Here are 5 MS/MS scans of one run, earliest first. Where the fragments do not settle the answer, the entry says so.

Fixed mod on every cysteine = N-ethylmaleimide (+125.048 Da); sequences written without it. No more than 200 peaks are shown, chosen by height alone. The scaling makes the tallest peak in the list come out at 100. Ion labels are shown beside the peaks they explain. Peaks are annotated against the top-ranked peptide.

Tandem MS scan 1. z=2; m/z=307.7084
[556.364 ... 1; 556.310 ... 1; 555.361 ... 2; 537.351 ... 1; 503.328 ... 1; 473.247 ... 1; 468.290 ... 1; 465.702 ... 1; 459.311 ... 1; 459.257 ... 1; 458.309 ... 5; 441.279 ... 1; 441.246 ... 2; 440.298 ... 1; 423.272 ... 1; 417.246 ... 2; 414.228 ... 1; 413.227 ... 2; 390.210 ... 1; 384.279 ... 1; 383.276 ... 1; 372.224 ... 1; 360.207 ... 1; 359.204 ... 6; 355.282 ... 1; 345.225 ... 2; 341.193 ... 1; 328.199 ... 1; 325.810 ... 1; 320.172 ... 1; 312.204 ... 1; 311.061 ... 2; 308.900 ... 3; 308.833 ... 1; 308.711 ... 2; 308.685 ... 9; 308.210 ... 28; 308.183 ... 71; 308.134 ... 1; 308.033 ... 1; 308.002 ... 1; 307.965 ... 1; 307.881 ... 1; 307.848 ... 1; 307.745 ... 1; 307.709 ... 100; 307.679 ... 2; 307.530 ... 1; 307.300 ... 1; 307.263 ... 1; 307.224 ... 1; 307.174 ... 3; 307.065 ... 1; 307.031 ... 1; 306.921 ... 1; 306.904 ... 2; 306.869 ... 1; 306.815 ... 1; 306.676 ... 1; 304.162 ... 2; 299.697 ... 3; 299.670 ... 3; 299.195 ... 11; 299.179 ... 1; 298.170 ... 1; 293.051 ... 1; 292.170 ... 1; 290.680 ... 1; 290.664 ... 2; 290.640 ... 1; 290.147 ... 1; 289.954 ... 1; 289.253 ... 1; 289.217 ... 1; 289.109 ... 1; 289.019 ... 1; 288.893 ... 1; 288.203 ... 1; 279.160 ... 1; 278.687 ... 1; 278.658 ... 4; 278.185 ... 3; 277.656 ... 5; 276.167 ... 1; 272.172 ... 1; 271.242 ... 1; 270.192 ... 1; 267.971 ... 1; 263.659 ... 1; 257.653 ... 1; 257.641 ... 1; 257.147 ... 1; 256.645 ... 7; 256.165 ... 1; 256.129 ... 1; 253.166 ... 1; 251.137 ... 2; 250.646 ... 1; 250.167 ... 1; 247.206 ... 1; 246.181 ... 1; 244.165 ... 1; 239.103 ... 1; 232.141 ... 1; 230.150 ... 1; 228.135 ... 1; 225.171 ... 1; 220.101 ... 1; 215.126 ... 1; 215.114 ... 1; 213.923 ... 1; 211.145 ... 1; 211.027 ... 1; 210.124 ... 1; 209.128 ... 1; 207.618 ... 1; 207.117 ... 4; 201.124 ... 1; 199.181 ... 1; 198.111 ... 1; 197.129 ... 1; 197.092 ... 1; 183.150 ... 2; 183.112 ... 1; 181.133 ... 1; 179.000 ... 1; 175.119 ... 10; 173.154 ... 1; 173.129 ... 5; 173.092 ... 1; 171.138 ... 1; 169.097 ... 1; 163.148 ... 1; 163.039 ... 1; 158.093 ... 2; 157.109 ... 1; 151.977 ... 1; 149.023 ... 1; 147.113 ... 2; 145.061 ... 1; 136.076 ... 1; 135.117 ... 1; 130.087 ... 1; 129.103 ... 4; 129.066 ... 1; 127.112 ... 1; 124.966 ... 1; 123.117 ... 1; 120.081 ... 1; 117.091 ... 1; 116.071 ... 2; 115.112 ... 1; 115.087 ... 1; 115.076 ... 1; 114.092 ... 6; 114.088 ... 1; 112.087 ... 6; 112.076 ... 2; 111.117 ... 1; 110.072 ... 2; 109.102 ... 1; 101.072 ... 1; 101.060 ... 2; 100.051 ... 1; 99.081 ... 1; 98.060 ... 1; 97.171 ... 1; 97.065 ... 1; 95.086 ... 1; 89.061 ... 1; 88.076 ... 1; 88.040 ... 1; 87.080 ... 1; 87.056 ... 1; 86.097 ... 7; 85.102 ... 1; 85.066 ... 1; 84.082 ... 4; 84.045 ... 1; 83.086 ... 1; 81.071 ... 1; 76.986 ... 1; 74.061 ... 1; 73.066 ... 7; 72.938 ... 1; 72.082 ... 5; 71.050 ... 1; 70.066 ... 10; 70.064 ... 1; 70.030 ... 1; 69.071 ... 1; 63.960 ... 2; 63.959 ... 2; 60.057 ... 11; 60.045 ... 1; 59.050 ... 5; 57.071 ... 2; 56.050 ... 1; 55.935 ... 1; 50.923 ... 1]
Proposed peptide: unassigned
Neutral mass: 613.402 Da

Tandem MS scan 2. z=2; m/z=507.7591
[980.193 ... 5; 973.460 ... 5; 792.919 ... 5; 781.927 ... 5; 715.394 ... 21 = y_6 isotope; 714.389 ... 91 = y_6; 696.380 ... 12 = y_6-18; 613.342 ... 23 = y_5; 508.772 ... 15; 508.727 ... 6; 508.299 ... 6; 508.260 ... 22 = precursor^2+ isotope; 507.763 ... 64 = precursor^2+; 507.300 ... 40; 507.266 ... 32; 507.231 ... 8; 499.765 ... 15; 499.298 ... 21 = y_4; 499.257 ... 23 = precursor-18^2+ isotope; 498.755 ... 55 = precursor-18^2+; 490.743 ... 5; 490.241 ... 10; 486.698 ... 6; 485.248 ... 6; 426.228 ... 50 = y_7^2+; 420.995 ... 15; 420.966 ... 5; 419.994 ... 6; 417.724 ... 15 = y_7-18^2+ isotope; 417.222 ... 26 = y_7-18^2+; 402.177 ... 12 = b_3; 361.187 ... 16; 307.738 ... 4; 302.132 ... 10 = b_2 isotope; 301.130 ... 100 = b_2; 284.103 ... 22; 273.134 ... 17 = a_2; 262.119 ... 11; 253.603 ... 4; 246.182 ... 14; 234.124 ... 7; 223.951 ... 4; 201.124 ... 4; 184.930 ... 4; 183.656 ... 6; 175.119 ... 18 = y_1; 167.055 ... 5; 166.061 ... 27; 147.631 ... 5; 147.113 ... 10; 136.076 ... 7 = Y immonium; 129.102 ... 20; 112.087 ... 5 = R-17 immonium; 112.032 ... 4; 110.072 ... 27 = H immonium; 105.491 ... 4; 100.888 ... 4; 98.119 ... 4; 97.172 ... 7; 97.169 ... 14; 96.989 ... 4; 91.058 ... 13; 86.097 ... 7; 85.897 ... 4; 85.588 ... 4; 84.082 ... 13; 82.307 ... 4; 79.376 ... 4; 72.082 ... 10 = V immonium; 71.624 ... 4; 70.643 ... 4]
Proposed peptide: YHTNPQVR 90%
Molecular formula: C44H67N15O13
Protein: Carboxypeptidase D (svr, P42787)
Neutral mass: 1013.504 Da

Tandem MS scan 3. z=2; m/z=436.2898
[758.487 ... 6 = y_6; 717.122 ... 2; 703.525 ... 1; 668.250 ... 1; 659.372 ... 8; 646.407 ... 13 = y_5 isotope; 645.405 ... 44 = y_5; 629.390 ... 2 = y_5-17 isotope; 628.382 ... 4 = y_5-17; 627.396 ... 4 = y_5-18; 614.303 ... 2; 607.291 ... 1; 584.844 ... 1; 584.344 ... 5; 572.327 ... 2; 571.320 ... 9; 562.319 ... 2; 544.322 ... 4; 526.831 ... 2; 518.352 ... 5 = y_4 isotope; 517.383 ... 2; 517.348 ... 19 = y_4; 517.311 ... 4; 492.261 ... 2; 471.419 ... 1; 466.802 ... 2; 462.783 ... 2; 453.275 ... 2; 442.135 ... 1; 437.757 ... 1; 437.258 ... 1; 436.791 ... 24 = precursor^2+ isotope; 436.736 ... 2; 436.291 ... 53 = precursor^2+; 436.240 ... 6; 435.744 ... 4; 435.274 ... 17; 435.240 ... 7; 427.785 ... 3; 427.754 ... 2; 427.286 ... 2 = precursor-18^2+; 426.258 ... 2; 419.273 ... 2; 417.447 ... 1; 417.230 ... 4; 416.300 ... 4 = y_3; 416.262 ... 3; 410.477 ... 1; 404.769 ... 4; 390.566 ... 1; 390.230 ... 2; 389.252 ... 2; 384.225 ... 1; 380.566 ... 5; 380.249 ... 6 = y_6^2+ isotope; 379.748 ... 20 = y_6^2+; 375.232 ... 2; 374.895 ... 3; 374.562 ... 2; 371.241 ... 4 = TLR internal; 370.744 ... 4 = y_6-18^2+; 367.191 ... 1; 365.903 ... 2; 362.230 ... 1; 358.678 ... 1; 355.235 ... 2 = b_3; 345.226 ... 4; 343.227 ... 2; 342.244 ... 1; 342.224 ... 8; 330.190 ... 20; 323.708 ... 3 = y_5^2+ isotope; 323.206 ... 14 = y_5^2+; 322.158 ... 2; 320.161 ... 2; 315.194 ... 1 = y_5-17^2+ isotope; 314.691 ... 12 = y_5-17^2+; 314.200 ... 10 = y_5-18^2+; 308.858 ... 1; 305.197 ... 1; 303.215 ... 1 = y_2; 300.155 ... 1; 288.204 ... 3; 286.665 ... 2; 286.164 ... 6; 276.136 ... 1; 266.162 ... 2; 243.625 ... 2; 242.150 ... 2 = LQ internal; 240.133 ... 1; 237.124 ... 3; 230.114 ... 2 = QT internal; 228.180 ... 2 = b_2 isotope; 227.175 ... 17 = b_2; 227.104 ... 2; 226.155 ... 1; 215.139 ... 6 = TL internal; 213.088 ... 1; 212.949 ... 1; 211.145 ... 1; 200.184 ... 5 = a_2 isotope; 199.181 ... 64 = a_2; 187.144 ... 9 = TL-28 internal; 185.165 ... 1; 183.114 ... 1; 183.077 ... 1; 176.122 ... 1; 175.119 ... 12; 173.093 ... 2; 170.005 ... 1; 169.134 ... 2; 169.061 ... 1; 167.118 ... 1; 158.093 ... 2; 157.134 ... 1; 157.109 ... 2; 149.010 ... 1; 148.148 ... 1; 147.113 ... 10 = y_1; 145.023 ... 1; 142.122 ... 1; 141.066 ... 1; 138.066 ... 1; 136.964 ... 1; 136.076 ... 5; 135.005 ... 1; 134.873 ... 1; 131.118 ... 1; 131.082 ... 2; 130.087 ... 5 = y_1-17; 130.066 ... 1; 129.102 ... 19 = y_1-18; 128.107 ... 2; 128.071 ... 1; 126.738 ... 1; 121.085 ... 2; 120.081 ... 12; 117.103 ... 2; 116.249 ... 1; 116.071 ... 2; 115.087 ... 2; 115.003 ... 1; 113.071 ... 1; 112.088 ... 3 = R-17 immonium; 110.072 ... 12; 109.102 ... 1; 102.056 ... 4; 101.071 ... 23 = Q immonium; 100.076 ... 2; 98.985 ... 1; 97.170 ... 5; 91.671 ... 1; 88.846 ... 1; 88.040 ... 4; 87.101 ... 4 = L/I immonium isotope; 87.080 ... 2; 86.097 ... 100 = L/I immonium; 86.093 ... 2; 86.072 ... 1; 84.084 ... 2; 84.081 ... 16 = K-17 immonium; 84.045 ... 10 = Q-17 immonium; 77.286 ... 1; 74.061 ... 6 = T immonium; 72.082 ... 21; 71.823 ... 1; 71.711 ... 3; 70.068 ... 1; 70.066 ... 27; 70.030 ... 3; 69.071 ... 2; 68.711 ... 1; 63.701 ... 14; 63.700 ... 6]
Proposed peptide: LLQTLRK 65%; alternatively anything else 35%
Neutral mass: 870.565 Da

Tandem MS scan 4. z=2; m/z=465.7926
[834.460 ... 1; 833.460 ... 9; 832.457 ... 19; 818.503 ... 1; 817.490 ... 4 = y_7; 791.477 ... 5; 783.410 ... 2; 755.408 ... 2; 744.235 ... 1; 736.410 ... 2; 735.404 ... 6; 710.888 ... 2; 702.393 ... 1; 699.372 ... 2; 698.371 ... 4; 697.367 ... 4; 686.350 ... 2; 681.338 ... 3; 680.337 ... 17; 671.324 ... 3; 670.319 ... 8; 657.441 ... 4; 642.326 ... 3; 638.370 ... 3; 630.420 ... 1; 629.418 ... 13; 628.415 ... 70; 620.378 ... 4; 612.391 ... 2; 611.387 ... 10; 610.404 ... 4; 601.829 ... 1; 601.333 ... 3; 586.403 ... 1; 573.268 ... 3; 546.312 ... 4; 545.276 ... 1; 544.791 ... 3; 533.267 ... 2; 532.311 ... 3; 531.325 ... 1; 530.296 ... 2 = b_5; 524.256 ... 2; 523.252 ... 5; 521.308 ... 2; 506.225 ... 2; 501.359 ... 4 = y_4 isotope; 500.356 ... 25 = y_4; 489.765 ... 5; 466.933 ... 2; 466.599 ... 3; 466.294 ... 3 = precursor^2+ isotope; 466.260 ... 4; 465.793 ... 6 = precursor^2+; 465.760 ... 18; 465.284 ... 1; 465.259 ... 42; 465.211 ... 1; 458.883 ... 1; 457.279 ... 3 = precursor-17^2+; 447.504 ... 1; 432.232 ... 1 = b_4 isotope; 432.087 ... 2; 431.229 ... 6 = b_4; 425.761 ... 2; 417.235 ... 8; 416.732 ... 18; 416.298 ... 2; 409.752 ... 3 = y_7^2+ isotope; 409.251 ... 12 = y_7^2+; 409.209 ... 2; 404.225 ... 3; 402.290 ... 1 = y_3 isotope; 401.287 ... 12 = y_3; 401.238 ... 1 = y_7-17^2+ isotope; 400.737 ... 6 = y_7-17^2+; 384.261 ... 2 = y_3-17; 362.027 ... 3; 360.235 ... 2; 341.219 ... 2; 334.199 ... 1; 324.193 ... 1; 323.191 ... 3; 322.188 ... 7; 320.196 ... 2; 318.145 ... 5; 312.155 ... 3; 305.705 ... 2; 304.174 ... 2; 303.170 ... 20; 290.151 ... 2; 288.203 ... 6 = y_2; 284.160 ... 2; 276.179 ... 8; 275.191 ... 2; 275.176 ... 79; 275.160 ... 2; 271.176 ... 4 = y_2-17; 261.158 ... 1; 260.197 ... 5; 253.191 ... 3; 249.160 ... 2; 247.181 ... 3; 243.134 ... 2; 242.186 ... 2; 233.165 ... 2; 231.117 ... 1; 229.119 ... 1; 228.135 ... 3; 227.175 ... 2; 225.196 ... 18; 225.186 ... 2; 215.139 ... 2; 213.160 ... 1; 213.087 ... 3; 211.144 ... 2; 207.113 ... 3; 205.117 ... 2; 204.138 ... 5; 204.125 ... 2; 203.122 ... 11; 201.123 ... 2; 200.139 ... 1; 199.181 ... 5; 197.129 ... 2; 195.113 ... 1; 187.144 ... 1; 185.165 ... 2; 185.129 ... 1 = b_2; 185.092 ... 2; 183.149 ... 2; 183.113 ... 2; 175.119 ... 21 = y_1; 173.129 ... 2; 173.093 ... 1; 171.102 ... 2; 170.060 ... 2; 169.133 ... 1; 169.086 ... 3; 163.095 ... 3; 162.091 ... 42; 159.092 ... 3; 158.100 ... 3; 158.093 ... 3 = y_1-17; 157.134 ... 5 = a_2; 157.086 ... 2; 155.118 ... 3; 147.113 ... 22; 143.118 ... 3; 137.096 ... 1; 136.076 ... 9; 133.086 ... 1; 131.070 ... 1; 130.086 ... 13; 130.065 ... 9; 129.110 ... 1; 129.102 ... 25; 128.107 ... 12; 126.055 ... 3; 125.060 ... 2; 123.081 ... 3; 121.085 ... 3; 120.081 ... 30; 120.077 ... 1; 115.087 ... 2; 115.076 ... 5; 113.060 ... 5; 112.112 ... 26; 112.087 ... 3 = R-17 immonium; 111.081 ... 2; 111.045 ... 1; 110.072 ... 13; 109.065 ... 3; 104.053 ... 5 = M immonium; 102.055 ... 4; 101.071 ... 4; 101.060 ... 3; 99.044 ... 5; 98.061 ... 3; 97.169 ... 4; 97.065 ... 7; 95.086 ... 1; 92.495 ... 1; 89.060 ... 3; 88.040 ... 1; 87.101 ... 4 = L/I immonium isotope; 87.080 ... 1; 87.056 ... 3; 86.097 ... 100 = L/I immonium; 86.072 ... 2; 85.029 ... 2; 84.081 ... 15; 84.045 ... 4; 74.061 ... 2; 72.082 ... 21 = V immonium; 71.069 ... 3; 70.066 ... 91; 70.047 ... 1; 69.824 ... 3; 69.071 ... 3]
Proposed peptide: LAM[Oxidation]VVLLR 65%; alternatively anything else 35%
Neutral mass: 929.571 Da

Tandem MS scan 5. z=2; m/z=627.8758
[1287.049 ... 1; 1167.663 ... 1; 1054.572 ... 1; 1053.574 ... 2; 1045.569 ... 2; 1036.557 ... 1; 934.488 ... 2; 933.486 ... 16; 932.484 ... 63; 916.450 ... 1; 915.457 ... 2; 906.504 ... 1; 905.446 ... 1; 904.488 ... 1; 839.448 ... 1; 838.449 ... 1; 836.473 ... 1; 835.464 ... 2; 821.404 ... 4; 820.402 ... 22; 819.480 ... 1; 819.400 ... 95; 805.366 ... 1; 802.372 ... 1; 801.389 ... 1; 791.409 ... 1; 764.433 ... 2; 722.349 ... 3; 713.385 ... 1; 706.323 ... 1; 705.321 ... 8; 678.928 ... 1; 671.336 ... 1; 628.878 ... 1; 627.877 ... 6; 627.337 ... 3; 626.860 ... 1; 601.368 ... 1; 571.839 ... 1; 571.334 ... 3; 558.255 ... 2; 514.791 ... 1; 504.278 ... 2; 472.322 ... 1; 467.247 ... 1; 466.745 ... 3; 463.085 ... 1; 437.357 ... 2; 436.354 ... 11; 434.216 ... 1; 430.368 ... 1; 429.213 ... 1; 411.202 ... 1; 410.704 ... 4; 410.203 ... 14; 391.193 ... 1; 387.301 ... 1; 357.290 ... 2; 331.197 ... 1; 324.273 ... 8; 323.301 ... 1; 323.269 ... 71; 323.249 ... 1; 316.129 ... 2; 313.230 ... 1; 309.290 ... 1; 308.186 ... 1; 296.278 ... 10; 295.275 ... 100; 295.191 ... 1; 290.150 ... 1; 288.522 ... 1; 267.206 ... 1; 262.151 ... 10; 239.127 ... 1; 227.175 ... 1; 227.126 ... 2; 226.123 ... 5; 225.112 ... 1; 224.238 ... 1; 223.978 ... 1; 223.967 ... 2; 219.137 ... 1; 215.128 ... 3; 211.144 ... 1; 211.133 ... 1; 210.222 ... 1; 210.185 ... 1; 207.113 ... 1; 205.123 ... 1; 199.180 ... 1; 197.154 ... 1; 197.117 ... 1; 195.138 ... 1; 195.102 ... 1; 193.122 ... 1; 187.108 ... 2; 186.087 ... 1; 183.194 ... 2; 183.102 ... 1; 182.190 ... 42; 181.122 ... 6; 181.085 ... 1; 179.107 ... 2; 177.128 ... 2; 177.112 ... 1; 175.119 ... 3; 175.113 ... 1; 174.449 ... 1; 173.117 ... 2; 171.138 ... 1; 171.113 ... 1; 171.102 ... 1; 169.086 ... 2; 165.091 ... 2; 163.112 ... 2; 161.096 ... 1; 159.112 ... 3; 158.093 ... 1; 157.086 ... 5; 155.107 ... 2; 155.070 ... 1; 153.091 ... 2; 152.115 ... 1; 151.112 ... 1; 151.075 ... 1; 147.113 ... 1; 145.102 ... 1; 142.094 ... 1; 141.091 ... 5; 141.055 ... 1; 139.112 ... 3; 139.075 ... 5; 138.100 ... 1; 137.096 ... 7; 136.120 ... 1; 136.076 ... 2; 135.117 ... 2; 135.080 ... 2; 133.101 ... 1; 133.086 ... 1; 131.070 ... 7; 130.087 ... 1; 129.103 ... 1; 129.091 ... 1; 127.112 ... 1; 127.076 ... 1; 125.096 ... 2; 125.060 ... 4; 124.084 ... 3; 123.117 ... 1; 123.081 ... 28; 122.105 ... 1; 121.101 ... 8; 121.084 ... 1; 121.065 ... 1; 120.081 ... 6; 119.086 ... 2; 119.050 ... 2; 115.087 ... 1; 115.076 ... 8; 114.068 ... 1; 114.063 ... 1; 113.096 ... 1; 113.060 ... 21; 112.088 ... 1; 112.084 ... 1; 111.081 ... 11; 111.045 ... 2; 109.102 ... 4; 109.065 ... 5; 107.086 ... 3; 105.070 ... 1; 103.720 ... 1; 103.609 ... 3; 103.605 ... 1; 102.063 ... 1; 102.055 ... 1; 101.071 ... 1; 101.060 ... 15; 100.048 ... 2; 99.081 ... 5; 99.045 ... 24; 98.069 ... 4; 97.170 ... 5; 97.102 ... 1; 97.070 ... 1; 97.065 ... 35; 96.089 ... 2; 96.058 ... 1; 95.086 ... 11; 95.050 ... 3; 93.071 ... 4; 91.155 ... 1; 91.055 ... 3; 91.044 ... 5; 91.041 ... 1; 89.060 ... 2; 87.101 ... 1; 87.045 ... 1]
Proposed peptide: unknown
Neutral mass: 1253.737 Da

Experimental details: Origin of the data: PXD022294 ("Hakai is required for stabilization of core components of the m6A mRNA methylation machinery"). Sample: Drosophila melanogaster. The sample: strain: S2R+; material: cells; genotype: control knockdown (lacZ dsRNA). Protease: trypsin. MS instrument: Q Exactive Plus | fragmentation: HCD.